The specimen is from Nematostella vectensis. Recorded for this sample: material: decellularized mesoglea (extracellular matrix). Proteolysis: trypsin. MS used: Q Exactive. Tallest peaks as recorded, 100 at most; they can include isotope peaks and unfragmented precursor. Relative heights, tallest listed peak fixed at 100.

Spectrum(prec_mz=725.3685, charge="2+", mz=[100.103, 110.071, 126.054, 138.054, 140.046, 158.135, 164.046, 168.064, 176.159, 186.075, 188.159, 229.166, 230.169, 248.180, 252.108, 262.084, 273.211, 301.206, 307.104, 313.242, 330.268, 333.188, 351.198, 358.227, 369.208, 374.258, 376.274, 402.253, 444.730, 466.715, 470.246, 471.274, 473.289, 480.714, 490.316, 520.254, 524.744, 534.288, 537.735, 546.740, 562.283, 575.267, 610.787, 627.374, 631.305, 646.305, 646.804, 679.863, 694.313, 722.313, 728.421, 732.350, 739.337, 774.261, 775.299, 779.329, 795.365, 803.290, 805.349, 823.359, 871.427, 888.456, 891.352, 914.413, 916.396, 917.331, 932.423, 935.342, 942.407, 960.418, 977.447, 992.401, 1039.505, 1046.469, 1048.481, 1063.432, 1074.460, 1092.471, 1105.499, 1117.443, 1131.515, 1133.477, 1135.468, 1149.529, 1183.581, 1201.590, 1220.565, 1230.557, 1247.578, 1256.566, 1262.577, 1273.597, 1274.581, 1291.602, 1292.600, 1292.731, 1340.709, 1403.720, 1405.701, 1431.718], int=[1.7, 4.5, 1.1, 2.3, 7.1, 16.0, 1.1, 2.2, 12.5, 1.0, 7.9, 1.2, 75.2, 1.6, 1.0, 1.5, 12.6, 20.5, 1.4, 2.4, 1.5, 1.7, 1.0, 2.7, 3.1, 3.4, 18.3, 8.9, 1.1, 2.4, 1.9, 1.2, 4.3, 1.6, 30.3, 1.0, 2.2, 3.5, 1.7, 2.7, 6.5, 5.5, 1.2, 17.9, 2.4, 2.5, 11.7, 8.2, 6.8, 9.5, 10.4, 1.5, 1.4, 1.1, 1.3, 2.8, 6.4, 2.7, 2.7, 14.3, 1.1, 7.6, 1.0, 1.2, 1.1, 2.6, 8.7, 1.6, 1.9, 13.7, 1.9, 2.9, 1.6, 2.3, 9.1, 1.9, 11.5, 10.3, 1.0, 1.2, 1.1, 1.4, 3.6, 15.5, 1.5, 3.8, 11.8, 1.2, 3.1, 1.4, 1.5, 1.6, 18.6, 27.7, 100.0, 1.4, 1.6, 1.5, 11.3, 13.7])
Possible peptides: {"(+229.16)-ATC(+57.02)C(+57.02)THNK(+229.16)": "99%"}
Modified residues: a TMT 6/10/11-plex tag on the N-terminus, carbamidomethylation on C3, carbamidomethylation on C4 and a TMT 6/10/11-plex tag on K8
Elemental formula: C53[13C]8H102N16[15N]2O18S2
Calculated mass: 1448.7270 Da
Precursor mass error: -3.1 ppm
Explained intensity: 49%
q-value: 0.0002
Species: Nematostella vectensis
Precursor neutral mass: 1448.722 Da
Ions assigned: imm(H) = 110.07; cleaved tag = 230.17; a1 = 273.21; b1 = 301.21; a2 = 374.26; y1 = 376.27; b2 = 402.25; y5++ = 444.73; y2-NH3 = 473.29; b6++ = 480.71; y2 = 490.32; y6++ = 524.74; a3 = 534.29; b7++ = 537.74; b3 = 562.28; y7++ = 575.27; y3 = 627.37; a4 = 694.31; b4 = 722.31; y4 = 728.42; a5 = 795.37; b5-H2O = 805.35; b5 = 823.36; y5-NH3 = 871.43; y5 = 888.46; a6 = 932.42; b6-H2O = 942.41; b6 = 960.42; a7 = 1046.47; y6 = 1048.48; b7 = 1074.46; y7-H2O = 1131.52; y7 = 1149.53